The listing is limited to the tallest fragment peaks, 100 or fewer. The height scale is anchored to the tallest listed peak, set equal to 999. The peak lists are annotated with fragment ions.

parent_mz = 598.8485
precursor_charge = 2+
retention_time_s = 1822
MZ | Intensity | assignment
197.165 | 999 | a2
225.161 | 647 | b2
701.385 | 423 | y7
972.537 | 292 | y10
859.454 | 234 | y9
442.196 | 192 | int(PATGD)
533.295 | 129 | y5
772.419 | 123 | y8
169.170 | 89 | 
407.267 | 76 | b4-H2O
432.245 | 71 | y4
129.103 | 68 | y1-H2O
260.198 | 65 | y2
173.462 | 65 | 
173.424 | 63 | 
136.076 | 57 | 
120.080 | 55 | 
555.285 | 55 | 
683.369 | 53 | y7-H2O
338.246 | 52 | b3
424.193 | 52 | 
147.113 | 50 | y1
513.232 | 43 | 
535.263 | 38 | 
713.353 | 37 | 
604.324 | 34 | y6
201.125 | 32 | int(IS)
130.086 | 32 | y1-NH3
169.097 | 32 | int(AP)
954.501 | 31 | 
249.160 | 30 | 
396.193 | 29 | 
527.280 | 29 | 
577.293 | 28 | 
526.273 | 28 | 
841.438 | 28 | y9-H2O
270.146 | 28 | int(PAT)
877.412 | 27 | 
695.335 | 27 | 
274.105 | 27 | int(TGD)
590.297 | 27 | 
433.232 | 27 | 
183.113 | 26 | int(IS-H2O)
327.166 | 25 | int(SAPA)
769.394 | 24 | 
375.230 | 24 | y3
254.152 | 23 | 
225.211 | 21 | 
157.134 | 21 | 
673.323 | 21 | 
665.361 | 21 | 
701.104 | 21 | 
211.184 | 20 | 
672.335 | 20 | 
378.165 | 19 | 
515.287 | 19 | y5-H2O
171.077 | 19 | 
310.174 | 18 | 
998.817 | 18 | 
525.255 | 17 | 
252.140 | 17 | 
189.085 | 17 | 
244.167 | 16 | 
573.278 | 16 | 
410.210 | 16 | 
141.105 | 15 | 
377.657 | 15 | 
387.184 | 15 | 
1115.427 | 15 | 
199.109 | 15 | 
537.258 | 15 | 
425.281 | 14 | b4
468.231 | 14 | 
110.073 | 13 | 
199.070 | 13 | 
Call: [Delta:H(2)C(2)]-VVISAPATGDLK (probable, 85%); else something else (outside chance, 15%)
Precursor mass error: +1.0 ppm
Matched intensity: 74%
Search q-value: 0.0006
Protein match: Glyceraldehyde-3-phosphate dehydrogenase (gap, D5RAR0)
Position in protein: 117-128
Protein's organism: Fusobacterium nucleatum
Precursor neutral mass: 1195.682 Da

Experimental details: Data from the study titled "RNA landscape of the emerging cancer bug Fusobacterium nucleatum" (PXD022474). The analysed material came from Fusobacterium nucleatum subsp. nucleatum ATCC 23726. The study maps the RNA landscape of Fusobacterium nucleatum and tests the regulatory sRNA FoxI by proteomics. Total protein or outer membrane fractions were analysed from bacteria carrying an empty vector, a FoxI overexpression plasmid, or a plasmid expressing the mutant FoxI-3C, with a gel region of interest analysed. Sample conditions: strain: ATCC 23726. The digest was prepared with trypsin. Acquired on Orbitrap Fusion with HCD.